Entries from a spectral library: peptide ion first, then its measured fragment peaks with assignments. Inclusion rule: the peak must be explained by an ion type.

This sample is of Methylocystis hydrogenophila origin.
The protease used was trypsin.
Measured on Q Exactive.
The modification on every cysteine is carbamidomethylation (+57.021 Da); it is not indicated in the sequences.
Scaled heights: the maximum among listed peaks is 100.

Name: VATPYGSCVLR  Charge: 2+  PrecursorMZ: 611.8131
mz:476.2396 ab:100 [y8(2+)];
mz:951.4724 ab:98 [y8];
mz:171.1128 ab:80 [b2];
mz:86.0971 ab:69 [L/I immonium];
mz:691.3555 ab:62 [y6];
mz:854.4175 ab:48 [y7];
mz:517.7584 ab:35 [y9-H2O(2+)];
mz:272.1602 ab:31 [b3];
mz:143.1180 ab:26 [a2];
mz:175.1188 ab:24 [y1];
mz:233.1286 ab:23 [int(PY-CO)];
mz:526.7642 ab:22 [y9(2+)];
mz:136.0758 ab:22 [Y immonium];
mz:254.1497 ab:14 [b3-H2O];
mz:213.1599 ab:13 [int(VL)];
mz:1052.5227 ab:12 [y9];
mz:553.2778 ab:12 [y10-H2O(2+)];
mz:173.0921 ab:11 [int(AT)];
mz:261.1237 ab:10 [int(PY)];
mz:634.3364 ab:9 [y5];
mz:244.1661 ab:9 [a3];
mz:602.8162 ab:9 [parent-H2O(2+)];
mz:427.7130 ab:7 [y7(2+)];
mz:181.0973 ab:7 [int(TP-H2O)];
mz:199.1084 ab:7 [int(TP)];
mz:185.1653 ab:6 [int(VL-CO)]
Probability correct: 0.99

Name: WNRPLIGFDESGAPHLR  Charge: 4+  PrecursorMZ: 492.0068
mz:522.3149 ab:100 [y4];
mz:737.4056 ab:48 [y7];
mz:650.3718 ab:39 [y6];
mz:261.6610 ab:39 [y4(2+)];
mz:667.3671 ab:37 [b5];
mz:159.0917 ab:32 [W immonium];
mz:177.1023 ab:28 [int(GF-CO)];
mz:981.4724 ab:18 [y9];
mz:866.4481 ab:17 [y8];
mz:175.1191 ab:17 [y1];
mz:245.0765 ab:16 [int(DE)];
mz:639.3743 ab:16 [a5];
mz:425.2656 ab:15 [y3];
mz:320.1239 ab:13 [int(GFD)];
mz:837.4744 ab:12 [b7];
mz:217.0816 ab:12 [int(ES)];
mz:369.2053 ab:12 [y7(2+)];
mz:205.0970 ab:12 [int(GF)];
mz:541.7749 ab:12 [b9-NH3(2+)];
mz:288.2029 ab:12 [y2];
mz:457.2306 ab:10 [b3];
mz:263.1022 ab:9 [int(FD)];
mz:780.4526 ab:8 [b6];
mz:424.7221 ab:8 [y8-H2O(2+)];
mz:325.6769 ab:8 [b5-NH3(2+)];
mz:235.1183 ab:8 [int(PH)];
mz:213.1347 ab:7 [y3(2+)];
mz:752.4575 ab:7 [a6];
mz:481.2896 ab:7 [int(NRPL)];
mz:820.4458 ab:6 [b7-NH3];
mz:505.2893 ab:6 [y4-NH3];
mz:183.1496 ab:6 [int(PL-CO)];
mz:211.1442 ab:5 [int(PL)];
mz:763.4285 ab:5 [b6-NH3];
mz:848.4391 ab:4 [y8-H2O];
mz:271.1511 ab:4 [int(NR)];
mz:199.0704 ab:4 [int(ES-H2O)];
mz:297.1794 ab:4 [y5(2+)];
mz:145.0609 ab:3 [int(SG)]
Probability correct: 0.99

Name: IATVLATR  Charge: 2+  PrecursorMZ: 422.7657
mz:86.0971 ab:100 [L/I immonium];
mz:660.4039 ab:41 [y6];
mz:460.2877 ab:37 [y4];
mz:157.1336 ab:32 [a2];
mz:185.1285 ab:27 [b2];
mz:731.4410 ab:15 [y7];
mz:173.1286 ab:14 [int(TV-CO)];
mz:347.2037 ab:14 [y3];
mz:72.0816 ab:13 [V immonium];
mz:559.3560 ab:13 [y5];
mz:357.2186 ab:13 [y7-H2O(2+)];
mz:175.1196 ab:9 [y1];
mz:268.1656 ab:7 [b3-H2O];
mz:201.1232 ab:6 [int(TV)];
mz:713.4307 ab:5 [y7-H2O];
mz:286.1762 ab:5 [b3];
mz:183.1130 ab:4 [int(TV-H2O)];
mz:413.7653 ab:4 [parent-H2O(2+)];
mz:173.0926 ab:4 [int(AT)];
mz:74.0609 ab:3 [T immonium];
mz:367.2339 ab:3 [b4-H2O];
mz:385.2469 ab:3 [b4];
mz:276.1653 ab:2 [y2];
mz:321.7018 ab:2 [y6-H2O(2+)];
mz:158.0925 ab:2 [y1-NH3];
mz:330.1777 ab:2 [y3-NH3];
mz:280.1806 ab:1 [y5(2+)]
Probability correct: 0.99